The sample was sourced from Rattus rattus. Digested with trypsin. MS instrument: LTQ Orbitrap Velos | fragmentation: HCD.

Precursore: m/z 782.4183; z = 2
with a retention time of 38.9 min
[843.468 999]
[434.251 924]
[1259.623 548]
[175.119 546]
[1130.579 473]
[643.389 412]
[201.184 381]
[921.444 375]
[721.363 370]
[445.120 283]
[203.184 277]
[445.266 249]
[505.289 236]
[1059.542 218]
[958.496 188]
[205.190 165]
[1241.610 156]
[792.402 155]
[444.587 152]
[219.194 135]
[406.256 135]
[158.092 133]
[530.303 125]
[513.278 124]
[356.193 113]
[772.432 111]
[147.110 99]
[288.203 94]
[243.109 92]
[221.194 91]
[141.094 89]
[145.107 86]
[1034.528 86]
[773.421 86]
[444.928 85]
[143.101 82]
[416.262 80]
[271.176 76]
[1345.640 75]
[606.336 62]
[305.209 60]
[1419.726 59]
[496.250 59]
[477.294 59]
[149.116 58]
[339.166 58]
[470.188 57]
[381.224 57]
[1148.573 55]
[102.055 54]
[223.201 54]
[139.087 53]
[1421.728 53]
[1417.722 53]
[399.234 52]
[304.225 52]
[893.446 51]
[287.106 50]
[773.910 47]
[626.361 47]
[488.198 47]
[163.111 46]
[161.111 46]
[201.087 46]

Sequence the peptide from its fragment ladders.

Since the precursor at m/z 782.4183 has charge 2+, its neutral mass is 1562.822 Da.

y series, reading in from the C-terminus, initial value water plus a proton (19.018):
y1 175.119: +156.101 = R
y2 288.203: +113.084 = L/I
y3 416.262: +128.059 = Q
y4 530.303: +114.041 = N
y5 643.389: +113.086 = L/I
y6 772.432: +129.043 = E
y7 843.468: +71.036 = A
y8 958.496: +115.028 = D
y9 1059.542: +101.046 = T
y10 1130.579: +71.037 = A
Between the last y ion and the whole peptide (MH+): 433.25 = E with the terminal +304.21

The b series goes from the N-terminus, and its starting value is a proton (1.007):
b1 434.251: +433.244 = E with the terminal +304.21
b2 505.289: +71.038 = A
b3 606.336: +101.047 = T
b4 721.363: +115.027 = D
b5 792.402: +71.039 = A
b6 921.444: +129.042 = E
b7 1034.528: +113.084 = L/I
b8 1148.573: +114.045 = N
Taking water and the last b ion from MH+ leaves 397.25 = a gap (residues unknown)

The matching sequence is (+304.21)-EATDAELNQLR, which has a calculated mass of 1562.821 Da. Telling L from I takes more than these masses.

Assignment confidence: 0.99
Assignments:
843.47: y_7
434.25: b_1
175.12: y_1
1130.58: y_10
643.39: y_5
921.44: b_6
721.36: b_4
505.29: b_2
1059.54: y_9
958.50: y_8
792.40: b_5
406.26: a_1
158.09: y_1-NH3
530.30: y_4
513.28: y_4-NH3
356.19: int LNQ
772.43: y_6
288.20: y_2
243.11: int NQ
1034.53: b_7
416.26: y_3
271.18: y_2-NH3
606.34: b_3
305.21: tag ion
477.29: a_2
1148.57: b_8
102.06: imm(E)
399.23: y_3-NH3
893.45: a_6
773.91: prec-NH3^2
626.36: y_5-NH3
201.09: int AE